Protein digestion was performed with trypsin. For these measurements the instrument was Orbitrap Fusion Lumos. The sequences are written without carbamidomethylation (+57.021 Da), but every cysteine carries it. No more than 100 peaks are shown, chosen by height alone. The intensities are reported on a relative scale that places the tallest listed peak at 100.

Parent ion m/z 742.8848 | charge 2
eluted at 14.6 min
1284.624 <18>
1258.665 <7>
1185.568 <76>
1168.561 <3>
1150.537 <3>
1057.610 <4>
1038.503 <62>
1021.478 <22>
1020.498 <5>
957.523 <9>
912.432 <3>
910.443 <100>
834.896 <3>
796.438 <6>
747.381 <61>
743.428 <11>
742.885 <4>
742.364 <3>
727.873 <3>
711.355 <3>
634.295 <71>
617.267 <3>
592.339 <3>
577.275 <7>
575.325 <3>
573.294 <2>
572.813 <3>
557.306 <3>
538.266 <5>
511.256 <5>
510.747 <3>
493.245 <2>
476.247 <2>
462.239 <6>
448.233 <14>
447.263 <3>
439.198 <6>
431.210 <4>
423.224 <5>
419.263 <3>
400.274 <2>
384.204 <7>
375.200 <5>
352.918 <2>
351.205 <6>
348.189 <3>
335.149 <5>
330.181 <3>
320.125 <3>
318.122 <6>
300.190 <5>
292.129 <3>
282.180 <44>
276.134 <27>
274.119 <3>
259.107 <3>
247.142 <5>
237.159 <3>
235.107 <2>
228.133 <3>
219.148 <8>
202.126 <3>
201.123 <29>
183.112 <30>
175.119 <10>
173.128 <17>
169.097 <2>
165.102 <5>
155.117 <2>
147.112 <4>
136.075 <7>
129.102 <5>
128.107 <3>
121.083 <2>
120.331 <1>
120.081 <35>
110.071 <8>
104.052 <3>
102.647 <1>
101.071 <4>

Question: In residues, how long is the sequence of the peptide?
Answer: It has 12 residues.

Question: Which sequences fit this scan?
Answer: VTVFQYIGELCR (confidence 99%)

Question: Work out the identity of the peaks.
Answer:
101.07: immonium Q
120.08: immonium F
121.08: immonium F M+1
136.08: immonium Y
173.13: a2
175.12: y1
183.11: b2-18
201.12: b2
202.13: b2 M+1
219.15: internal VF-28
247.14: internal VF
274.12: internal LC
276.13: internal FQ
282.18: b3-18
292.13: internal QY
300.19: b3
318.12: y2-17
330.18: internal TVF-18
335.15: y2
348.19: internal TVF
375.20: internal VFQ
419.26: a4
431.21: y3-17
439.20: internal FQY
447.26: b4
448.23: y3
476.25: internal TVFQ
510.75: y8-18^2+
538.27: internal VFQY
557.31: b5-18
577.28: y4
617.27: y5-17
634.30: y5
742.89: prec^2+
747.38: y6
910.44: y7
1020.50: b9-17
1021.48: y8-17
1038.50: y8
1185.57: y9